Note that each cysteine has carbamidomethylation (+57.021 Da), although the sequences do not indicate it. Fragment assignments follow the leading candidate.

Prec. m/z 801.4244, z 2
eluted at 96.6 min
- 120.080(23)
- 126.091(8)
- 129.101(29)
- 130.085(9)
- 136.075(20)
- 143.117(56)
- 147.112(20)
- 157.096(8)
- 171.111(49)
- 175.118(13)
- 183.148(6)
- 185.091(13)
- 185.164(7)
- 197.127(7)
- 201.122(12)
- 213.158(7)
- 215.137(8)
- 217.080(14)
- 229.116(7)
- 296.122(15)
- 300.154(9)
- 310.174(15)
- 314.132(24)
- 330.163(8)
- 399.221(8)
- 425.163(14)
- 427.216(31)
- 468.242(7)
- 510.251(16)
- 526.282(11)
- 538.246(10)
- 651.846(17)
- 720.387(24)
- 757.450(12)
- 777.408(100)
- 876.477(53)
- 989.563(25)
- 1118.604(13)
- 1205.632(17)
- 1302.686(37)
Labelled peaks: {"147.112": "y1", "310.174": "y2", "510.251": "y4", "720.387": "y6", "777.408": "y7", "876.477": "y8", "989.563": "y9", "1118.604": "y10", "1205.632": "y11", "1302.686": "y12", "651.846": "y12++", "171.111": "b2", "300.154": "b3", "129.101": "y1-H2O", "130.085": "y1-NH3", "143.117": "a2", "157.096": "internal-VG", "185.091": "internal-PS", "185.164": "internal-LV-CO", "201.122": "internal-VE-CO", "213.158": "internal-LV", "217.080": "internal-SE", "229.116": "internal-VE", "296.122": "internal-EPS-H2O", "314.132": "internal-EPS", "330.163": "internal-SEL", "399.221": "internal-ELVG", "427.216": "internal-PSEL", "526.282": "internal-PSELV", "136.075": "Y immonium"}
Rank 1: AVEPSELVGPIAEYK (almost certain)
Calculated mass: 1600.8348 Da; Cleavages seen: 11 of 14; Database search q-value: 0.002; Neutral mass: 1600.834 Da; Cleavage: one end was not made by the enzyme

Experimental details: The protease used was trypsin. Measured on Q Exactive Plus (HCD).